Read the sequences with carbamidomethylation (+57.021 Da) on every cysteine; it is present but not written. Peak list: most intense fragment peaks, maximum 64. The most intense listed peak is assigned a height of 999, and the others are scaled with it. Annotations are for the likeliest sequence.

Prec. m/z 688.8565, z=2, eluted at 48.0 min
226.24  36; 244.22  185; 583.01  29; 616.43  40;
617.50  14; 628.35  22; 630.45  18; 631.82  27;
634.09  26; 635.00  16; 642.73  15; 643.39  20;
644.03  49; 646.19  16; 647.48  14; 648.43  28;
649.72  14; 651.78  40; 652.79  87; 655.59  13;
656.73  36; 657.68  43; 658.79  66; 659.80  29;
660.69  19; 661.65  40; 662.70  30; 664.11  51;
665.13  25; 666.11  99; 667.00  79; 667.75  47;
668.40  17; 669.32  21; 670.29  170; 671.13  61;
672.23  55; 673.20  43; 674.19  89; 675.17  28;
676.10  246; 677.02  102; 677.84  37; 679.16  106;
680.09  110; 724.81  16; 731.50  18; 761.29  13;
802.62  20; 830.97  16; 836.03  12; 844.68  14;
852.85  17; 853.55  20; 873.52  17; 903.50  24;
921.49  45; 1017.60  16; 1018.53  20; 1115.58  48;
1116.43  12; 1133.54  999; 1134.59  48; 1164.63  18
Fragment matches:
226.24	y_2-H2O
244.22	y_2
583.01	y_10^2+
616.43	y_5
617.50	y_5 M+1
628.35	b_6-H2O
680.09	precursor-H2O^2+
802.62	y_7
903.50	y_8
1018.53	b_9
1115.58	b_10-H2O
1116.43	b_10-H2O M+1
1133.54	b_10
1134.59	b_10 M+1
Interpretation: LVFNTADEKDPK
Probability correct: 99%
Also possible: none
PTMs: none | Chemical formula: C61H97N15O21 | Monoisotopic mass: 1375.6983 Da | Precursor mass error: +0.1 ppm | Matched intensity: 43% | Cleavages seen: 6 of 11 | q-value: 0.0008 | Protein: Nucleolar protein 9 (NOP9, P47077) | Residues whose order the peaks leave open: L1-V2, F3-N4, A6-D7, E8-K9, P11-K12

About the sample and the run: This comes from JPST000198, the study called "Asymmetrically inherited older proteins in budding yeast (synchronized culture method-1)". The specimen is from Saccharomyces cerevisiae. Sample conditions: material: daughter cells; treatment: alpha-factor synchronization; time: one cell cycle after G1 release; fraction: fraction 5. The digestion used trypsin. Run on LTQ Orbitrap. Fragment m/z values are accurate only to about 0.5.